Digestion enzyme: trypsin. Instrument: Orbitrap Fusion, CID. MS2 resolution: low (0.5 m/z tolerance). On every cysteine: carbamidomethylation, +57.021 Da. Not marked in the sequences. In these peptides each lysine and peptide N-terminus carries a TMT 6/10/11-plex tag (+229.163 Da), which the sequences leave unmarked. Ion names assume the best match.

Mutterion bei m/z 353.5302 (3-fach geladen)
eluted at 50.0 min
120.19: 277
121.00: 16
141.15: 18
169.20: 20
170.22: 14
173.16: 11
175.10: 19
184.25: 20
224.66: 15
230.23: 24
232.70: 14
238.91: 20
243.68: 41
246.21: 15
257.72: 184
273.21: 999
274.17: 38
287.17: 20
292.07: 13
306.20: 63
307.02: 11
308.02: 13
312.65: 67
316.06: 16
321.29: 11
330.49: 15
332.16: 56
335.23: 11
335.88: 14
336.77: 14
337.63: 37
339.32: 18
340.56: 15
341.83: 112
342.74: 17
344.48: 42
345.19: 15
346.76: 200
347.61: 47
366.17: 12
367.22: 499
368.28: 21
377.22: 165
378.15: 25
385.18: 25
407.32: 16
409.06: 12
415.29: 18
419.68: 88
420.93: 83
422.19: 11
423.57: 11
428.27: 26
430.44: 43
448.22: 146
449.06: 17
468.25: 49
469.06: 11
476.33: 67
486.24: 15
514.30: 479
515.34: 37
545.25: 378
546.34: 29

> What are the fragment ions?
y3 +MAR: 377.22
y4 +A: 448.22
y5 +P: 545.25
y5^2+: 273.21
y6^2+ +F: 346.76
b1 +H: 367.22
b2 +F: 514.30
b2^2+: 257.72
b3^2+ +P: 306.20
b4^2+ +A: 341.83
imm(F): 120.19
b1 13C: 368.28
y3 13C: 378.15
y4 13C: 449.06
b2 13C: 515.34
y5 13C: 546.34

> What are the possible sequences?
  HFPAMAR (99%)

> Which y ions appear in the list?
y3, y4, y5 and y6.